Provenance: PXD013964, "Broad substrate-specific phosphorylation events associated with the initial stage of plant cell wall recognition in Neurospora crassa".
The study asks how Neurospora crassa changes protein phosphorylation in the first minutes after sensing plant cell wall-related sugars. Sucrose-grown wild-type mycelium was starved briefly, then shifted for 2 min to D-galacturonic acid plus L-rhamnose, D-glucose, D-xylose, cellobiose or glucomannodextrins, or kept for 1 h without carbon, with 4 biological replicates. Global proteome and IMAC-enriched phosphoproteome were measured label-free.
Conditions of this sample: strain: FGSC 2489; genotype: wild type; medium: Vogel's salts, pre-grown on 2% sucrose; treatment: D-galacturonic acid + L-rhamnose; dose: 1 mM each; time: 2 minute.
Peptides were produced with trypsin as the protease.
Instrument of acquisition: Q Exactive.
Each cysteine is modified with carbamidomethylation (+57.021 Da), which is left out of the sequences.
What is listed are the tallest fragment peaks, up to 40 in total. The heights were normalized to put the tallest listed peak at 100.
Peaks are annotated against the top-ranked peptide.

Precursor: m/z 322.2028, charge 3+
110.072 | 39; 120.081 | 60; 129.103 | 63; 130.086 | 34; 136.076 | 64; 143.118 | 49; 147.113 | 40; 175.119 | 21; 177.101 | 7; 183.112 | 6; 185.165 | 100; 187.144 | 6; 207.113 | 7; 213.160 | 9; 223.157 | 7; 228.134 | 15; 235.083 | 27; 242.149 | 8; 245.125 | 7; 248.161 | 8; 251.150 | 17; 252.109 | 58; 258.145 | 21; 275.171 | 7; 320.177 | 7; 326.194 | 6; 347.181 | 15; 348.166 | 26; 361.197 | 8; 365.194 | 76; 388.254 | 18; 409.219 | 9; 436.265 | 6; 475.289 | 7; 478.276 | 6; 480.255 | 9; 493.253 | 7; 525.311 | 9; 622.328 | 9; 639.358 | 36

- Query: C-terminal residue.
  Lysine, i.e. K.

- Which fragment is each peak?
  147.113 -> y1 +K, 275.171 -> y2 +Q, 388.254 -> y3 +L, 525.311 -> y4 +H, 639.358 -> y5 +N, 320.177 -> y5(2+), 213.160 -> b2 +IV, 129.103 -> y1-H2O, 130.086 -> y1-NH3, 258.145 -> y2-NH3, 622.328 -> y5-NH3, 185.165 -> a2, 365.194 -> int. INH, 478.276 -> int. INHL, 493.253 -> int. NHLQ, 110.072 -> imm. H

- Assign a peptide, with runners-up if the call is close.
    IVINHLQK | 0.99

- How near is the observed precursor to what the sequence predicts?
  The mass error is 0.0 ppm, as the calculated m/z is 322.2028.

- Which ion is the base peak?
  At m/z 185.165 the ion is a2, which denotes the first 2 residues (IV), charge 1+, minus CO.